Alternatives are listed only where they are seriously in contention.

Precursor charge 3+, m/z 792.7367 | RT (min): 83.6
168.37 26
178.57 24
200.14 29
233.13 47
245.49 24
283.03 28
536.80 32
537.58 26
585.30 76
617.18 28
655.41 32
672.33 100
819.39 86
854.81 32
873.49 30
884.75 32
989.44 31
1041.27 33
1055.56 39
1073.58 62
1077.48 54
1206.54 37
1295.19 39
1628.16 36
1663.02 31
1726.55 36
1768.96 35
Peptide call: QVIHPGQIQAVQEEFSPSPER
Match probability: 0.90
Next best: nothing close
Bond coverage: 6 of 20
From protein: Citramalyl-CoA lyase, mitochondrial (CLYBL, A0A671U6K9)
Protein positions: 336-356
Taxon: Sparus aurata
Measured neutral mass: 2375.188 Da
Stretches of unproven order: Q1-I8, Q9-A10, V11-Q12, P17-R21
Assigned peaks: 200.14 a2, 536.80 b10^2, 585.30 y5, 672.33 y6, 819.39 y7, 873.49 b8, 1055.56 b10-17, 1077.48 y9

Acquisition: The origin of the sample is Sparus aurata. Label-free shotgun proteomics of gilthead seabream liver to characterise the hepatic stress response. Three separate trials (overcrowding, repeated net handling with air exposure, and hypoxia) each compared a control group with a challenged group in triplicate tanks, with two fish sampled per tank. Experimental condition: material: liver; trial: net handling; time: 45 days. Protease: trypsin. The data come from Q Exactive.